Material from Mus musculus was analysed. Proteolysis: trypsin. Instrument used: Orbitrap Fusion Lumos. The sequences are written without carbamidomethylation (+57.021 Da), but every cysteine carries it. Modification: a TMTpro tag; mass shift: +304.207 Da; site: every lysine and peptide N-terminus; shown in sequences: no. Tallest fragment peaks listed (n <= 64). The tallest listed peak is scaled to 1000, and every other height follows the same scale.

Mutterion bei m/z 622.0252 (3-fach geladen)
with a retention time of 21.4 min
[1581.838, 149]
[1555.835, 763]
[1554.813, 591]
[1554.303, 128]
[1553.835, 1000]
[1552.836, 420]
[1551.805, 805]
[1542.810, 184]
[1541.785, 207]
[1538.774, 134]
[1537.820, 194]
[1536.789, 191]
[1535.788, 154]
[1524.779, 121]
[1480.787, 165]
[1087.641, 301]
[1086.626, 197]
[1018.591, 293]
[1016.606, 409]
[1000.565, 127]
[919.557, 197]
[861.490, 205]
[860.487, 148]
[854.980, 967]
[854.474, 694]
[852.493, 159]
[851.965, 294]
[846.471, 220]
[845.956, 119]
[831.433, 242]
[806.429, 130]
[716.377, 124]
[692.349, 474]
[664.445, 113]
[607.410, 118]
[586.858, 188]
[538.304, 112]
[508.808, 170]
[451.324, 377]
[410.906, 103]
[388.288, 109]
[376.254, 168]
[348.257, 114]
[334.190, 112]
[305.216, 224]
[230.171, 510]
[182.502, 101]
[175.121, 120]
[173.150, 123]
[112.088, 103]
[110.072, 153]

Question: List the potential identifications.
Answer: ASNDRPPGTGGVK, firm, 99%

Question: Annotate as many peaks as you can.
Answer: 112.088 immonium R-NH3 | 305.216 tag ion | 348.257 a1 | 376.254 b1 | 451.324 y1 | 508.808 y8++ | 586.858 y9++ | 607.410 y3 | 664.445 y4 | 692.349 b4 | 831.433 b5-NH3 | 919.557 y7 | 1016.606 y8

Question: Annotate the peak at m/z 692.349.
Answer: At m/z 692.349 the ion is b4, which denotes the first 4 residues (ASND), charge 1+.

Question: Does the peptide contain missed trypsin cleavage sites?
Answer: It has none.

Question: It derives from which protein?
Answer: Adenylosuccinate synthetase isozyme 1 (Adss1, P28650), residues 6 to 18.